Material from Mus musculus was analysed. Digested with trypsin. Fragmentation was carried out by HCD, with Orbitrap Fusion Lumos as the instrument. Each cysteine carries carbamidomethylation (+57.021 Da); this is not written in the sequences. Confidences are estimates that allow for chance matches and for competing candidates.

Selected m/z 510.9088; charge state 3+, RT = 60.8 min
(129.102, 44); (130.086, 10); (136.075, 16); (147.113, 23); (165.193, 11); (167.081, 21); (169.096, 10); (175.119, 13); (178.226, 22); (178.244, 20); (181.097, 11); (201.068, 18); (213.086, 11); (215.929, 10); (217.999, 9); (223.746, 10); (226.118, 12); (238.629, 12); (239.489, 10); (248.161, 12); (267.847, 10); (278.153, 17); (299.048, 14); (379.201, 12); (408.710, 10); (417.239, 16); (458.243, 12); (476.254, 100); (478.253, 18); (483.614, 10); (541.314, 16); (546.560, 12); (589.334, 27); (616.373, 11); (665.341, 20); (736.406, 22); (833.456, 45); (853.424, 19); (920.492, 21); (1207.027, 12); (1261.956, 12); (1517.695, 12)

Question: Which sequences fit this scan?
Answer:
- MS[Phospho]PSKSPFLPTMK, 95%

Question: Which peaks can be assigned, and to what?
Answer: [(147.11, "y1+ +K"), (278.15, "y2+ +M"), (379.20, "y3+ +T"), (476.25, "y4+ +P"), (238.63, "y4++"), (589.33, "y5+ +L"), (736.41, "y6+ +F"), (833.46, "y7+ +P"), (920.49, "y8+ +S"), (299.05, "b2+ +MS[Phospho]"), (129.10, "y1-H2O+"), (130.09, "y1-NH3+"), (181.10, "y3-H2O++"), (458.24, "y4-H2O+"), (201.07, "b2-H3PO4+"), (478.25, "prec-H3PO4+++")]

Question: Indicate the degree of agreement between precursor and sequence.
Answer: Against the calculated m/z of 510.9081, the error is +1.5 ppm.